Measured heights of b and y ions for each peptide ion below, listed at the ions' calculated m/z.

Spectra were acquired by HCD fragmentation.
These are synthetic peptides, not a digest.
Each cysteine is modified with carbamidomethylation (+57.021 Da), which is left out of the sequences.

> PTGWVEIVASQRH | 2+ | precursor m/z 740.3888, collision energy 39
156.0768	54	y1
199.1077	53	b2
256.1292	75	b3
312.1779	10	y2
440.2365	8	y3
442.2085	46	b4
527.2685	25	y4
541.2769	15	b5
598.3056	54	y5
670.3195	13	b6
697.3740	69	y6
783.4036	3	b7
810.4581	57	y7
939.5007	100	y8
1038.5691	67	y9
1224.6484	11	y10
1281.6698	33	y11
1382.7175	15	y12

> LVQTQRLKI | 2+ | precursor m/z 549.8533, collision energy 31
132.1019	3	y1
213.1598	30	b2
260.1969	10	y2
341.2183	10	b3
373.2809	2	y3
442.2660	1	b4
443.7771	22	y7^2+
484.3060	9	b8^2+
493.3113	29	y8^2+
529.3820	6	y4
657.4406	14	y5
726.4257	8	b6
758.4883	54	y6
839.5098	12	b7
886.5469	100	y7
985.6153	9	y8

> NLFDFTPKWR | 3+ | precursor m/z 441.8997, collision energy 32
175.1190	11	y1
228.1343	7	b2
293.6766	30	y4^2+
344.2005	13	y5^2+
361.1983	17	y2
375.2027	1	b3
417.7347	14	y6^2+
475.2481	35	y7^2+
489.2932	11	y3
548.7823	23	y8^2+
586.3460	100	y4
687.3937	24	y5
834.4621	20	y6
949.4890	15	y7
1096.5575	1	y8

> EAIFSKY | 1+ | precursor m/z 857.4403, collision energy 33
201.0870	87	b2
310.1761	68	y2
314.1711	100	b3
397.2082	61	y3
461.2395	15	b4
544.2766	50	y4
548.2715	9	b5
657.3607	13	y5
676.3665	6	b6
728.3978	4	y6

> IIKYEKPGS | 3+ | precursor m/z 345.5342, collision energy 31
106.0499	8	y1
260.1241	93	y3
388.2191	51	y4
404.7136	69	y7^2+
461.2556	9	y8^2+
517.2617	25	y5
680.3250	100	y6
808.4199	19	y7

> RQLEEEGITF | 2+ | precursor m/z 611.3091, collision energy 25
166.0863	19	y1
267.1339	74	y2
393.1931	1	b6^2+
398.2510	2	b3
421.7038	6	b7^2+
478.2458	5	b8^2+
527.2936	4	b4
528.7697	41	b9^2+
656.3362	5	b5
785.3788	8	b6
842.4003	37	b7
955.4843	100	b8
1056.5320	16	b9

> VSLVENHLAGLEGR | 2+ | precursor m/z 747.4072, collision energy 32
175.1190	14	y1
187.1077	17	b2
232.1404	40	y2
300.1918	37	b3
361.1830	12	y3
399.2602	5	b4
426.7379	14	y8^2+
474.2671	3	y4
483.7594	14	y9^2+
531.2885	47	y5
548.2807	17	y10^2+
597.8149	33	y11^2+
602.3256	100	y6
654.3569	30	y12^2+
697.8730	40	y13^2+
715.4097	78	y7
779.4046	18	b7
852.4686	58	y8
892.4887	15	b8
963.5258	11	b9
966.5115	56	y9
1020.5472	4	b10
1095.5542	98	y10
1194.6226	38	y11
1262.6740	4	b12
1307.7067	9	y12
1394.7386	4	y13

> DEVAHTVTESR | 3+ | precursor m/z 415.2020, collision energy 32
175.1190	27	y1
245.0768	36	b2
262.1510	38	y2
391.1936	23	y3
415.2118	61	y7^2+
450.7303	14	y8^2+
492.2412	60	y4
500.2645	18	y9^2+
591.3097	44	y5
692.3574	100	y6
829.4163	10	y7

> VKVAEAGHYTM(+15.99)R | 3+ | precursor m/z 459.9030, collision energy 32
175.1190	11	y1
228.1707	33	b2
322.1544	4	y2
327.2391	14	b3
362.1658	27	y5^2+
390.6765	20	y6^2+
396.7218	3	b8^2+
423.2020	23	y3
426.1951	43	y7^2+
490.7164	30	y8^2+
526.2349	100	y9^2+
575.7691	99	y10^2+
586.2654	47	y4
639.8166	22	y11^2+
655.3774	2	b7
723.3243	18	y5
780.3458	30	y6
792.4363	1	b8
851.3829	25	y7
980.4254	16	y8
1051.4625	11	y9

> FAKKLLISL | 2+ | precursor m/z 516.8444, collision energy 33
132.1019	38	y1
219.1128	19	b2
219.1339	100	y2
332.2180	4	y3
347.2078	4	b3
351.2391	8	b6^2+
407.7917	14	y7^2+
443.3102	9	y8^2+
451.2971	12	b8^2+
475.3027	9	b4
588.3868	19	b5
686.4811	13	y6
701.4709	48	b6
814.5760	62	y7
885.6132	10	y8
901.5870	8	b8

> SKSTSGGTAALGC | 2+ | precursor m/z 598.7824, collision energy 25
179.0485	49	y1
216.1343	5	b2
236.0699	100	y2
349.1540	25	y3
404.2140	3	b4
420.1911	7	y4
424.7090	3	b10^2+
481.2511	2	b11^2+
491.2460	5	b5
509.7618	2	b12^2+
548.2675	1	b6
592.2759	1	y6
605.2889	2	b7
649.2974	1	y7
706.3366	5	b8
777.3737	6	b9
793.3509	2	y9
848.4108	19	b10
961.4949	37	b11
981.4306	2	y11
1018.5164	15	b12

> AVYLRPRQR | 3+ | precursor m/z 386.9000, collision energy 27
171.1128	11	b2
175.1190	5	y1
278.6693	4	y4^2+
303.1775	1	y2
356.7199	2	y5^2+
413.2619	11	y6^2+
428.7612	2	b7^2+
492.7905	2	b8^2+
494.7936	100	y7^2+
544.3278	22	y8^2+
556.3314	2	y4

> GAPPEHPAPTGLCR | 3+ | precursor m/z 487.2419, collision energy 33
129.0659	13	b2
175.1190	8	y1
226.1186	1	b3
335.1496	3	y2
352.1814	60	y6^2+
436.2263	4	y8^2+
504.7558	11	y9^2+
505.2551	29	y4
606.3028	29	y5
617.8035	26	y11^2+
666.3299	73	y12^2+
686.3256	5	b7
703.3556	100	y6
774.3927	10	y7
871.4454	59	y8
1008.5043	4	y9
1137.5470	2	y10
1234.5997	1	y11

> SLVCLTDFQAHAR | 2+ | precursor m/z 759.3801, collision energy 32
175.1190	9	y1
201.1234	74	b2
246.1561	11	y2
300.1918	25	b3
383.2150	16	y3
454.2521	19	y4
460.2224	9	b4
473.2305	3	y8^2+
529.7725	3	y9^2+
573.3065	3	b5
582.3107	15	y5
609.7878	24	y10^2+
659.3221	10	y11^2+
674.3542	1	b6
729.3791	45	y6
789.3811	1	b7
844.4060	36	y7
936.4495	1	b8
945.4537	100	y8
1058.5377	56	y9
1218.5684	69	y10
1317.6368	14	y11